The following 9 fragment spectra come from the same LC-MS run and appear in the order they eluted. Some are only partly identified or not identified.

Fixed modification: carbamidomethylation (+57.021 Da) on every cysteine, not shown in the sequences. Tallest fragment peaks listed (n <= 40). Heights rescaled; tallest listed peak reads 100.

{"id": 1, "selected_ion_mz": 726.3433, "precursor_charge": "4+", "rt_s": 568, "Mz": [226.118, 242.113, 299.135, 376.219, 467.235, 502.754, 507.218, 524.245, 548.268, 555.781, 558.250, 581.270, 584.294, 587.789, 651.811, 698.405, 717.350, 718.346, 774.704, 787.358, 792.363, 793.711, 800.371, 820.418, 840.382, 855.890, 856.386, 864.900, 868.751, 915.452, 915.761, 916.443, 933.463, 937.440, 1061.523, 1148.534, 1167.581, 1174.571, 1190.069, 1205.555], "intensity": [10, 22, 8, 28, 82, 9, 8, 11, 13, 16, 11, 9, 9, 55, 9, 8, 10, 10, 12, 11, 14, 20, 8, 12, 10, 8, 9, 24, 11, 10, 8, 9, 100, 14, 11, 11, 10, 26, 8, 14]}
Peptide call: GPSGPQGPGGPP[Oxidation]GPKGNSGEP[Oxidation]GAP[Oxidation]GSKGDTGAK
Estimated confidence: very low, 30%
Competing matches: something unlisted (medium, 70%)
Precursor neutral mass: 2901.344 Da
Peak labels:
y(4): 376.219
y(6): 548.268
y(9): 820.418
y(10): 933.463
y(10)^2: 467.235
y(11)^2: 502.754
y(12): 1061.523
y(13): 1174.571
y(13)^2: 587.789
y(26)^3: 774.704
y(27)^2: 1190.069
y(27)^3: 793.711
y(29)^3: 868.751
b(3): 242.113
b(4): 299.135
b(6): 524.245
b(7): 581.270
b(10): 792.363
b(20)^2: 864.900
y(10)-H2O: 915.452
y(10)-NH3: 916.443
b(6)-NH3: 507.218
b(20)-H2O^2: 855.890
b(20)-NH3^2: 856.386
internal-PQ: 226.118
internal-P[Oxidation]GSKGD: 558.250

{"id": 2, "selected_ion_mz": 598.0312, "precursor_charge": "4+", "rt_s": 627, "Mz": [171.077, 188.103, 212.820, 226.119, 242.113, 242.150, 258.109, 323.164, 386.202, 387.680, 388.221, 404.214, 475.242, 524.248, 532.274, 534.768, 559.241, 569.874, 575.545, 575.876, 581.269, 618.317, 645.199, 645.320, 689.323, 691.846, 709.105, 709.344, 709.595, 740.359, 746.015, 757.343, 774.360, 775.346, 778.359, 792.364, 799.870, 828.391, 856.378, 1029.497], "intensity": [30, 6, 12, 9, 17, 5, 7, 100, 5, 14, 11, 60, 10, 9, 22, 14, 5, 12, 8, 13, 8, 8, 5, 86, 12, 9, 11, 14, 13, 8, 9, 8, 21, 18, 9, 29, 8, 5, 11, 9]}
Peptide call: GPSGPQGPGGPP[Oxidation]GP[Oxidation]KGNSGEP[Oxidation]GAP[Oxidation]GSK
Estimated confidence: very low, 10%
Competing matches: GPSGPQGPGGP[Oxidation]P[Oxidation]GPKGNSGEP[Oxidation]GAP[Oxidation]GSK (very low, 10%); GPSGPQGP[Oxidation]GGPP[Oxidation]GPKGNSGEP[Oxidation]GAP[Oxidation]GSK (very low, 10%); something unlisted (medium, 70%)
Precursor neutral mass: 2388.096 Da
Peak labels for the leading candidate:
y(4): 404.214
y(6): 532.274
y(7): 645.320
y(7)^2: 323.164
y(8): 774.360
y(8)^2: 387.680
b(3): 242.113
b(6): 524.248
b(7): 581.269
b(10): 792.364
y(4)-H2O: 386.202
y(8)-NH3: 757.343
b(10)-NH3: 775.346
b(19)-NH3^2: 799.870
internal-P[Oxidation]G: 171.077
internal-PQ: 226.119
internal-P[Oxidation]K: 242.150
internal-P[Oxidation]GS: 258.109

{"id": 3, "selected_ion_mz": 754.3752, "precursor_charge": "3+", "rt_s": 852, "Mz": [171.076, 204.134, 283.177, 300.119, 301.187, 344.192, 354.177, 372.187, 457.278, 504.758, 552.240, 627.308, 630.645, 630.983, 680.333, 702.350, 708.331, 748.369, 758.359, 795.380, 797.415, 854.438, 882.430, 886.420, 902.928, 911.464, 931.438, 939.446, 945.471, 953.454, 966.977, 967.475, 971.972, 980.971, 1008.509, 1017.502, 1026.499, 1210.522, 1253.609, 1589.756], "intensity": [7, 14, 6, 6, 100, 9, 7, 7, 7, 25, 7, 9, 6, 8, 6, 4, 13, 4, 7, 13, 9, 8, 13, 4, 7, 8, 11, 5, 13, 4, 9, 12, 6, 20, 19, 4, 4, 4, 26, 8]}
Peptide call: GGLGSP[Oxidation]GPKGDKGEPGGPGADGVPGK
Estimated confidence: very low, 35%
Competing matches: something unlisted (medium, 65%)
Precursor neutral mass: 2260.104 Da
Peak labels:
y(2): 204.134
y(3): 301.187
y(5): 457.278
y(9): 797.415
y(10): 854.438
y(11): 911.464
y(12): 1008.509
y(12)^2: 504.758
y(21)^2: 945.471
y(23)^2: 1017.502
b(5): 372.187
b(11): 939.446
b(14): 1253.609
b(14)^2: 627.308
b(21)^2: 902.928
b(22)^2: 931.438
b(23)^2: 980.971
y(3)-H2O: 283.177
b(5)-H2O: 354.177
b(23)-H2O^2: 971.972
a(5): 344.192
p-H2O^3: 748.369
internal-P[Oxidation]G: 171.076

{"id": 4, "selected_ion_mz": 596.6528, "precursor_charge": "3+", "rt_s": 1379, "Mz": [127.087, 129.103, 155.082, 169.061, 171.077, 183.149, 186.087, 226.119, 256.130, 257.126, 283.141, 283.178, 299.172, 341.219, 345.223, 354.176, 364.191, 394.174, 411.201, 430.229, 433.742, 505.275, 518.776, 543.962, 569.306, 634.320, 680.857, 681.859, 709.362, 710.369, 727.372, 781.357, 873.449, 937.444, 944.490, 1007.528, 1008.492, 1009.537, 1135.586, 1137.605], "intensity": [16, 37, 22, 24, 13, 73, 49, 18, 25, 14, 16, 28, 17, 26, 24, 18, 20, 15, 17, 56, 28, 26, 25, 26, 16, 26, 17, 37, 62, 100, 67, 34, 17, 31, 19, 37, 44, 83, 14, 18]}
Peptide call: TGPIGPQGAPGKP[Oxidation]GPDGLR
Estimated confidence: very low, 35%
Competing matches: something unlisted (medium, 65%)
Precursor neutral mass: 1786.937 Da
Peak labels:
y(3): 345.223
y(7): 727.372
y(7)^2: 364.191
y(10): 1009.537
y(10)^2: 505.275
y(12): 1137.605
y(12)^2: 569.306
y(14)^2: 681.859
y(15)^2: 710.369
y(17)^3: 543.962
b(3): 256.130
y(7)-H2O: 709.362
b(7)-NH3: 634.320
internal-GP-CO: 127.087
internal-GP: 155.082
internal-P[Oxidation]G: 171.077
internal-QG: 186.087
internal-PQ: 226.119
internal-QGA: 257.126
internal-GPQ: 283.141
internal-PGK: 283.178
internal-GKP[Oxidation]: 299.172
internal-PQGA: 354.176

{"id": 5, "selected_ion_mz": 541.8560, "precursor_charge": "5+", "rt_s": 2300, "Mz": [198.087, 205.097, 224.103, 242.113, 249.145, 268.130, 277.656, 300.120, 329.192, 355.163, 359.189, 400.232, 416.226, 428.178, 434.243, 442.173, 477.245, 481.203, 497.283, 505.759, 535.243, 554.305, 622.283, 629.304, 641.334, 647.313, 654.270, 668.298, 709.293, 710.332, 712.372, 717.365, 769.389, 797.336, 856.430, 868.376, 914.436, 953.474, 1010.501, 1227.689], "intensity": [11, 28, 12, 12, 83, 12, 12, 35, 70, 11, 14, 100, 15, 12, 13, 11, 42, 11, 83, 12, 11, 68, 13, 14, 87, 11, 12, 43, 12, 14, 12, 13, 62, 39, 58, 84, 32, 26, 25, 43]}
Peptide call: GFSGLQGPP[Oxidation]GPP[Oxidation]GSP[Oxidation]GEQGPSGASGPAGPR
Estimated confidence: very low, 30%
Competing matches: something unlisted (medium, 70%)
Precursor neutral mass: 2704.244 Da
Peak labels:
y(3): 329.192
y(4): 400.232
y(5): 497.283
y(5)^2: 249.145
y(6): 554.305
y(6)^2: 277.656
y(7): 641.334
y(8): 712.372
y(9): 769.389
y(10): 856.430
y(11): 953.474
y(11)^2: 477.245
y(12): 1010.501
y(12)^2: 505.759
b(2): 205.097
b(7): 647.313
b(10): 914.436
y(16)-H2O^2: 710.332
b(7)-H2O: 629.304
internal-GPS-H2O: 224.103
internal-GPS: 242.113
internal-GPP[Oxidation]: 268.130
internal-P[Oxidation]GE: 300.120
internal-PP[Oxidation]GS: 355.163
internal-P[Oxidation]GEQ: 428.178

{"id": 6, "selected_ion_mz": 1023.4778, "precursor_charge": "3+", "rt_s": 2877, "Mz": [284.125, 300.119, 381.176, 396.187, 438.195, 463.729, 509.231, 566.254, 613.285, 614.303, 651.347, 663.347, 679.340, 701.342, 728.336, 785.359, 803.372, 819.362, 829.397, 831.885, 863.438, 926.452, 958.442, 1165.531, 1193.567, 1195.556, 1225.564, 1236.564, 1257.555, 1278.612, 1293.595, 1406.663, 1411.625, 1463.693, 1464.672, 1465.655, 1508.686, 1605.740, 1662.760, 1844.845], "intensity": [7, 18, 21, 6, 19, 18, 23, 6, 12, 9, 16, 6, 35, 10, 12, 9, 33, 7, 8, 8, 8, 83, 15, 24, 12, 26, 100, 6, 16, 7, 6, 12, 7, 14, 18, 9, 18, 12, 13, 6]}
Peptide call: GLP[Oxidation]GPP[Oxidation]GAP[Oxidation]GPQGFQGPPGEP[Oxidation]GEPGASGPMGPR
Estimated confidence: very low, 35%
Competing matches: something unlisted (medium, 65%)
Precursor neutral mass: 3067.412 Da
Peak labels:
y(6): 614.303
y(7): 701.342
y(9): 829.397
y(10): 926.452
y(10)^2: 463.729
y(13): 1225.564
y(13)^2: 613.285
y(15): 1411.625
y(16): 1508.686
y(17): 1605.740
y(17)^2: 803.372
y(18): 1662.760
y(18)^2: 831.885
y(25)^2: 1195.556
b(8): 679.340
b(14): 1278.612
b(15): 1406.663
b(16): 1463.693
a(8): 651.347
internal-PGE: 284.125
internal-GEP[Oxidation]: 300.119
internal-P[Oxidation]GPP[Oxidation]: 381.176
internal-P[Oxidation]GPQ: 396.187

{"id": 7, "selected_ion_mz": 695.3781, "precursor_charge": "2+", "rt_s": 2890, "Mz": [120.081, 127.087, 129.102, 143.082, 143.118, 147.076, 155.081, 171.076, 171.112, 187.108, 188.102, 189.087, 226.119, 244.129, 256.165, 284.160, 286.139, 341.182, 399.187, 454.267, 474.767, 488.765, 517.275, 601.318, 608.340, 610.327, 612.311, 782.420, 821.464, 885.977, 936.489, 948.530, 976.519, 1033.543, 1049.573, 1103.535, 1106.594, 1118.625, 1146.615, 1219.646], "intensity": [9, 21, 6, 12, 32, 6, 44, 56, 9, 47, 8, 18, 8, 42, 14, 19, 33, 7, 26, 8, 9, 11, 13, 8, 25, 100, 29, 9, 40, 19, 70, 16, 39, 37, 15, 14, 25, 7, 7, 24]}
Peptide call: GLP[Oxidation]GLPGVPGMPGPK
Estimated confidence: low, 40%
Competing matches: something unlisted (low, 60%)
Precursor neutral mass: 1388.742 Da
Peak labels:
y(8): 782.420
y(10): 936.489
y(11): 1049.573
y(12): 1106.594
y(13): 1219.646
y(13)^2: 610.327
b(2): 171.112
b(3): 284.160
b(4): 341.182
b(5): 454.267
b(7): 608.340
y(1)-H2O: 129.102
a(2): 143.118
a(3): 256.165

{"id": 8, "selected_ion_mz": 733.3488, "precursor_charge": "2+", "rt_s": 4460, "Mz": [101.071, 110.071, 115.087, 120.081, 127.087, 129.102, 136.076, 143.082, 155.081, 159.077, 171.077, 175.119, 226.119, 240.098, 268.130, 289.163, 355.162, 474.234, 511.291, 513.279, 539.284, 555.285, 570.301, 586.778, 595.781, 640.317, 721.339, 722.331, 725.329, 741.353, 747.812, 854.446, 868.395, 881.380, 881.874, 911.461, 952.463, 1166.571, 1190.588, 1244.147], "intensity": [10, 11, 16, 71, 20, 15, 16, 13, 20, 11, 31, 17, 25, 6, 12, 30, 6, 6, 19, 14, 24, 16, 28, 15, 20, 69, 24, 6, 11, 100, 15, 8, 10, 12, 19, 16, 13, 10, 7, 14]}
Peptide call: GEP[Oxidation]GPTGLP[Oxidation]GPP[Oxidation]GER
Estimated confidence: medium, 70%
Competing matches: something unlisted (very low, 30%)
Precursor neutral mass: 1464.683 Da
Peak labels:
y(1): 175.119
y(4): 474.234
y(7): 741.353
y(8): 854.446
y(9): 911.461
y(11)^2: 555.285
y(12): 1166.571
y(13)^2: 640.317
a(2): 159.077
internal-P[Oxidation]GP: 268.130
internal-P[Oxidation]GPTGL: 539.284

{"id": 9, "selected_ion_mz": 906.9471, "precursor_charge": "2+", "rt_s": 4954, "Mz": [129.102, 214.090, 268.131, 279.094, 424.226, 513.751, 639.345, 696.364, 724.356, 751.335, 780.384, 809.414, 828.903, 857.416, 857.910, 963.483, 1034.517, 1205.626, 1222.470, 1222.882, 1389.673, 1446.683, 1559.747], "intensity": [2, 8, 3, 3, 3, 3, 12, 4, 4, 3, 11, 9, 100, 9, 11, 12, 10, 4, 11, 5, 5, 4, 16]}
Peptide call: VGPP[Oxidation]GPSGNAGPP[Oxidation]GPP[Oxidation]GPAGK
Estimated confidence: medium, 65%
Competing matches: something unlisted (very low, 35%)
Precursor neutral mass: 1811.880 Da
Peak labels:
y(7): 639.345
y(8): 696.364
y(9): 809.414
y(11): 963.483
y(12): 1034.517
y(16): 1389.673
y(17): 1446.683
y(18): 1559.747
y(18)^2: 780.384
y(19)^2: 828.903
y(20)^2: 857.416
b(5): 424.226
a(2): 129.102
internal-GPP[Oxidation]: 268.131
y(20)^2 13C: 857.910

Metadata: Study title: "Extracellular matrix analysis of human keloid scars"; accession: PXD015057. Biological source: Homo sapiens. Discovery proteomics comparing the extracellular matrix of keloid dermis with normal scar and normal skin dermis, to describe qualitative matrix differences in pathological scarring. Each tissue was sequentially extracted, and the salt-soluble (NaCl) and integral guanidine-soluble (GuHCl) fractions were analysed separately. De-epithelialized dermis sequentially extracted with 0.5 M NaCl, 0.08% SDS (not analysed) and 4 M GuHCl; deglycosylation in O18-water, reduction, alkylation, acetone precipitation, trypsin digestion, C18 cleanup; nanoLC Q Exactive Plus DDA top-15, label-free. Recorded for this sample: material: dermis (de-epithelialized skin); extract: 4 M guanidine hydrochloride (integral ECM fraction). Proteins were proteolysed with trypsin.